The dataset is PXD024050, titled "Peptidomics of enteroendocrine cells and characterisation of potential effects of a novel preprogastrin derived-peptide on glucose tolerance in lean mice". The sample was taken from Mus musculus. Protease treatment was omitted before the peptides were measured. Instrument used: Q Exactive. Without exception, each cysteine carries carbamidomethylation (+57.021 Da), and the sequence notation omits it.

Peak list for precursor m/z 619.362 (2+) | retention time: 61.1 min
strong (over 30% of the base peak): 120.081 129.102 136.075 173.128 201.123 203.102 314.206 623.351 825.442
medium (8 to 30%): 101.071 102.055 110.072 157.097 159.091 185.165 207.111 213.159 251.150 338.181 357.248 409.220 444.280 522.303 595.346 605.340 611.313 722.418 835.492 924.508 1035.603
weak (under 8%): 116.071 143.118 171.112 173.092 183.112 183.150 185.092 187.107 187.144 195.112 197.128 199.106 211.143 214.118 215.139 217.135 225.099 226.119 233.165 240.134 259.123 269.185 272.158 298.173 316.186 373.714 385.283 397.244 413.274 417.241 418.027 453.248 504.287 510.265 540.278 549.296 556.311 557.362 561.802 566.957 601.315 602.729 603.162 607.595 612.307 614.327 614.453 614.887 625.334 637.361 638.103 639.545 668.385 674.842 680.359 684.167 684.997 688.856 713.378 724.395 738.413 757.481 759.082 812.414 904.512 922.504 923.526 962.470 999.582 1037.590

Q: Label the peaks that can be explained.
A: 203.102 = y2 +PS | 316.186 = y3 +L | 453.248 = y4 +H | 540.278 = y5 +S | 611.313 = y6 +A | 724.395 = y7 +L | 825.442 = y8 +T | 924.508 = y9 +V | 1037.590 = y10 +L | 201.123 = b2 +SL | 314.206 = b3 +L | 413.274 = b4 +V | 1035.603 = b10 | 185.092 = y2-H2O | 298.173 = y3-H2O | 183.112 = b2-H2O | 904.512 = b9-H2O | 173.128 = a2 | 272.158 = internal-LAS | 338.181 = internal-SHL | 409.220 = internal-LASH | 110.072 = H immonium

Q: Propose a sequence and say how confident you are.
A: SLLVTLASHLPS
Confidence: 99%
Close rivals: none close

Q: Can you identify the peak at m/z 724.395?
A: The peak at m/z 724.395 is the ion y7, which here means the last 7 residues (LASHLPS), charge 1+.

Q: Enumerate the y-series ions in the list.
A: y2, y3, y4, y5, y6, y7, y8, y9 and y10.